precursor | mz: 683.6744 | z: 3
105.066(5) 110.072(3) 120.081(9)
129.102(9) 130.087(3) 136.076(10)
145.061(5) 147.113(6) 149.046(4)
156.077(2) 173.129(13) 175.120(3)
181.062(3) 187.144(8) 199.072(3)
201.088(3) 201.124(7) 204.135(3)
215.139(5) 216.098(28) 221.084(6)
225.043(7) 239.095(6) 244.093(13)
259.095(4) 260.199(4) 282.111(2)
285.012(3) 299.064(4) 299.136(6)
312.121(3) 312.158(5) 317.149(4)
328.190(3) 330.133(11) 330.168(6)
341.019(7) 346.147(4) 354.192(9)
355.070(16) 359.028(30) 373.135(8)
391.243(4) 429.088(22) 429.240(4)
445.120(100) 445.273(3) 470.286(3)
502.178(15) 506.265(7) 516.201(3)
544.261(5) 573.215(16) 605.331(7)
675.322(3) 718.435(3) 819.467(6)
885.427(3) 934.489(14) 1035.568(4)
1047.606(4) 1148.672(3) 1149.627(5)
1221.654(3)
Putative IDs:
1. [Carbamidomethyl]-DAEEAISQTIDTIVDMIK | 75%
2. something unlisted | 25%
Interpreted peaks: {"y1-H2O": 129.102, "y1-NH3": 130.087, "a1": 145.061, "y1": 147.113, "a2": 216.098, "b2": 244.093, "y2": 260.199, "int(SQT-H2O)": 299.136, "int(TID-H2O)": 312.158, "int(SQT)": 317.149, "int(IVD)": 328.190, "int(TID)": 330.168, "b3": 373.135, "y3": 391.243, "b4": 502.178, "y4": 506.265, "b5": 573.215, "y5": 605.331, "y7": 819.467, "y8": 934.489}

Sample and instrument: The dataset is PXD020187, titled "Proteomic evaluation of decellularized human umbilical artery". Origin (species): Homo sapiens. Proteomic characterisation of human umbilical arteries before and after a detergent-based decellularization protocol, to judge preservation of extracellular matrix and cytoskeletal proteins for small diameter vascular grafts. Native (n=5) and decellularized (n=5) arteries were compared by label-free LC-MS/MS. Conditions of this sample: material: umbilical artery; treatment: native (not decellularized). Enzymatic digestion was performed using trypsin. Precursors were fragmented using HCD; instrument: LTQ.